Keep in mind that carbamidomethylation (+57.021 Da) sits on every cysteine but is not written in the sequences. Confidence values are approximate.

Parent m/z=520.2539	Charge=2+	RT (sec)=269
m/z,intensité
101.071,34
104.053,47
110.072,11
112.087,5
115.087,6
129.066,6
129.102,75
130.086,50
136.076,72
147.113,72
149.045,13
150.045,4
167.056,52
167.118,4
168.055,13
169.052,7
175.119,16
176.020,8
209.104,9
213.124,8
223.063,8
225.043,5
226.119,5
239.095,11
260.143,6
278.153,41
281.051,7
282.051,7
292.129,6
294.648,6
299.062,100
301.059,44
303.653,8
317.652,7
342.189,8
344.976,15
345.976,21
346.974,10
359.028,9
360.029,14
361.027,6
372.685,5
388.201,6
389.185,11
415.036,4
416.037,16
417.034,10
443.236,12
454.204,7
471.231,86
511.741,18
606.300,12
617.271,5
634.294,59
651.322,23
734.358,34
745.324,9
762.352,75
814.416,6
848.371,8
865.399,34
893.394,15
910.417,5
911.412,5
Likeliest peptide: RANEYQMK
Confidence: 99%
Close rivals: none close
Mods: none | Chemical formula: C43H70N14O14S | Precursor mass error: +1.5 ppm | Share of listed intensity explained: 61% | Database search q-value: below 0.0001 | Organism: Chlamydomonas reinhardtii | Precursor neutral mass: 1038.493 Da | Stretches of unproven order: R1-N3
Peak labels:
- 101.071: imm Q
- 104.053: imm M
- 112.087: imm R-NH3
- 129.102: y1-H2O
- 130.086: y1-NH3
- 136.076: imm Y
- 147.113: y1
- 260.143: y2-H2O
- 278.153: y2
- 292.129: int. YQ
- 317.652: b5^2+
- 342.189: b3
- 388.201: y3-H2O
- 389.185: y3-NH3
- 443.236: a4
- 454.204: b4-NH3
- 471.231: b4
- 511.741: precursor-NH3^2+
- 606.300: a5
- 617.271: b5-NH3
- 634.294: b5
- 734.358: a6
- 745.324: b6-NH3
- 762.352: b6
- 865.399: a7
- 893.394: b7

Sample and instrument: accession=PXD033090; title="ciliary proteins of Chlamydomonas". Source organism: Chlamydomonas reinhardtii. Experimental condition: strain: 21gr (CC-1690, mt+); genotype: wild type; material: cilia. The proteins underwent trypsin digestion. Mass spectrometer Q Exactive HF, fragmentation HCD.